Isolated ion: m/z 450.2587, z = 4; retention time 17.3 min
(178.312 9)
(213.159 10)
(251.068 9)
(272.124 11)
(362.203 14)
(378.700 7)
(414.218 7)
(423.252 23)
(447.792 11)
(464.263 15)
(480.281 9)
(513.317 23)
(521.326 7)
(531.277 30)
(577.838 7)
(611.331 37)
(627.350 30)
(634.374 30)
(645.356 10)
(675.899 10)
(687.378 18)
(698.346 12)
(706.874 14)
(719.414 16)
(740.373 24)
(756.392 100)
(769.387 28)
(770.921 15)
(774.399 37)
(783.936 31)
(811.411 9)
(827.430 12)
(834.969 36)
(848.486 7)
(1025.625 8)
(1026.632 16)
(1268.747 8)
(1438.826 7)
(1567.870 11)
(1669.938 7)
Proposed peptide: SKESVPEFPLSPPKKK, 99%
Mods: none; Elemental formula: C83H136N20O24; Calculated monoisotopic mass: 1797.0036 Da; Error: +1.1 ppm; Backbone bonds with an ion: 10 of 15; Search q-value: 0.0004; Species: Homo sapiens; Precursor neutral mass: 1797.006 Da
Interpreted peaks:
362.203 c3
423.252 y11³⁺
447.792 y8²⁺
513.317 z9²⁺
521.326 y9²⁺
531.277 b5
577.838 z10²⁺
634.374 y11²⁺
645.356 c6
675.899 z12²⁺
706.874 c13²⁺
719.414 z13²⁺
770.921 c14²⁺
774.399 c7
783.936 z14²⁺
834.969 c15²⁺
1025.625 z9
1026.632 z9+H
1438.826 z13+H
1567.870 z14+H

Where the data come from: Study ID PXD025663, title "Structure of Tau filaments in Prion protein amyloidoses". The biological source of the sample is Homo sapiens. Sample conditions: material: frontal cortex; clinical group: Alzheimer disease; extract: sarkosyl-insoluble Tau fraction. Protease: trypsin. The instrument was Orbitrap Fusion Lumos, and the fragmentation method was EThcD.